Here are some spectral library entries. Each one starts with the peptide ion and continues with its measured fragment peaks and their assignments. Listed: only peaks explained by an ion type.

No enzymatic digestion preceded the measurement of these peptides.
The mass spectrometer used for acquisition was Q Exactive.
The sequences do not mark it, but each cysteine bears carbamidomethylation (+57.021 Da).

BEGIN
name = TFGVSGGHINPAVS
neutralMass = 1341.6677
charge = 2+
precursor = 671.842
m/z          Abundance %  assignment
221.128      100          a(2)
970.476      51           b(10)
306.145      42           b(3)
249.124      41           b(2)
1138.564     27           b(12)
377.219      19           a(4)
169.097      16           int. PA
833.427      15           y(9)-H2O
485.741      13           b(10)^2
1094.559     13           y(12)
856.429      13           b(9)
205.119      13           y(2)
373.209      11           y(4)
743.349      10           b(8)
569.785      9            b(12)^2
141.102      9            int. PA-CO
405.213      8            b(4)
339.141      5            int. SGGH
534.267      5            b(11)^2
268.166      5            int. PAV
212.103      5            int. NP
938.468      4            y(10)
952.464      4            b(10)-H2O
560.779      4            b(12)-H2O^2
942.479      3            a(10)
244.129      3            int. GVS
1067.531     3            b(11)
288.135      3            b(3)-H2O
187.108      3            y(2)-H2O
283.140      3            int. NPA
422.213      3            int. GHIN
365.194      3            int. HIN
END
Conf.: almost certain, 99%

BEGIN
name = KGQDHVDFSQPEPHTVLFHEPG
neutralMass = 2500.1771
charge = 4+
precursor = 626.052
m/z          Abundance %  assignment
173.092      100          y(2)
566.270      28           b(5)
209.092      24           int. PE-H2O
390.686      19           b(7)^2
571.764      17           b(10)^2
235.119      17           int. PH
1142.523     17           b(10)
227.103      17           int. PE
780.363      16           b(7)
958.471      15           b(17)^2
283.638      10           b(5)^2
199.108      10           int. PE-CO
1368.622     10           b(12)
267.109      10           int. HE
665.340      9            b(6)
1014.464     9            b(9)
235.108      8            int. FS
507.740      8            b(9)^2
549.244      8            b(5)-NH3
414.178      8            int. FHE
382.173      8            b(7)-NH3^2
548.322      8            int. PHTVL
892.922      7            b(16)-H2O^2
562.762      7            b(10)-H2O^2
695.388      7            int. PHTVLF
527.266      7            int. LFHE
207.124      7            int. PH-CO
239.114      7            int. HT
801.869      6            b(14)^2
1022.999     6            b(18)-H2O^2
1133.577     6            y(10)
684.815      6            b(12)^2
498.733      6            b(9)-H2O^2
949.957      5            b(17)-NH3^2
249.099      4            int. HE-H2O
843.389      4            b(15)-H2O^2
464.220      4            b(8)^2
901.927      4            b(16)^2
429.210      4            b(4)
927.434      4            b(8)
548.258      4            b(5)-H2O
1032.003     4            b(18)^2
336.167      4            int. PHT
661.331      3            int. PEPHTV
899.459      3            y(8)
201.124      3            int. TV
221.104      3            int. HT-H2O
1124.514     3            b(10)-H2O
680.337      3            y(12)^2
302.135      3            y(3)
263.103      3            int. DF
216.098      3            int. SQ
END
Conf.: almost certain, 99%

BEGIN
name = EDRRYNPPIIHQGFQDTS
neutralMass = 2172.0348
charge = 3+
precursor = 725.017
m/z          Abundance %  assignment
696.363      100          b(11)^2
627.834      73           b(10)^2
571.292      46           b(9)^2
760.392      36           b(12)^2
719.349      29           prec-NH3^3
862.436      26           b(14)^2
788.904      26           b(13)^2
817.361      23           b(6)-NH3
417.696      15           b(6)^2
514.749      15           b(8)^2
983.981      15           b(16)^2
189.087      14           y(2)-H2O
333.156      14           int. QGF
919.392      13           y(8)
1237.636     12           b(10)-NH3
466.223      12           b(7)^2
207.097      12           y(2)
217.082      11           a(2)
780.394      11           b(13)-NH3^2
279.144      9            b(4)^2
432.172      9            y(4)-H2O
687.356      5            b(11)-H2O^2
834.387      5            b(6)
751.389      5            b(12)-H2O^2
926.463      4            b(15)^2
421.281      4            int. PPII
816.376      4            b(6)-H2O
562.776      4            b(9)-NH3^2
345.140      4            int. QDT
END
Conf.: almost certain, 99%

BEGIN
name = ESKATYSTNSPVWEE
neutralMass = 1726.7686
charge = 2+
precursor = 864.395
m/z          Abundance %  assignment
159.092      100          Imm-W
259.093      77           y(2)-H2O
316.129      72           int. WE
1265.600     54           b(12)
463.182      45           y(3)
659.302      45           y(5)
398.204      32           b(4)-H2O
148.061      28           y(1)
512.251      25           int. PVWE
1248.593     25           b(12)-NH3
288.135      24           int. WE-CO
1051.472     23           b(10)-H2O
1069.484     23           b(10)
197.129      13           int. PV
416.215      12           b(4)
277.104      12           y(2)
383.209      12           int. PVW
169.134      10           int. PV-CO
868.412      10           b(8)
499.251      9            b(5)-H2O
746.333      9            y(6)
662.315      9            b(6)-H2O
1193.520     8            y(10)-H2O
445.175      8            y(3)-H2O
680.323      8            b(6)
216.134      6            int. SK
END
Conf.: almost certain, 99%